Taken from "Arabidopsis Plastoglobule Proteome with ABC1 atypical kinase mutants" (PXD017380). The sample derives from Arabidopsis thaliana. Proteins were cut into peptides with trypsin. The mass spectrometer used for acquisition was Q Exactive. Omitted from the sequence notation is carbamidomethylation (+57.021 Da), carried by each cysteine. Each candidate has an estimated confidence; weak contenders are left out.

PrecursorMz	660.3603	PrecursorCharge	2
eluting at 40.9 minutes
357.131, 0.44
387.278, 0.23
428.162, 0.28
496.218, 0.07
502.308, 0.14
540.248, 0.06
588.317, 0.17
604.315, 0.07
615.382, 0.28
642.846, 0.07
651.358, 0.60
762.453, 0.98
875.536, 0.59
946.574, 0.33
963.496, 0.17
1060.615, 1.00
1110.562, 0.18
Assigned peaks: y5+ at 615.38 | y6+ at 762.45 | y7+ at 875.54 | y8+ at 946.57 | y9+ at 1060.62 | b4-NH3+ at 428.16 | precursor-H2O++ at 651.36
What it could be: {"QMNALFLDLVR": 0.99}
PTMs: none | Monoisotopic mass: 1318.7067 Da | Measured neutral mass: 1318.706 Da | Order not shown by the fragments: Q1-M2, L7-R11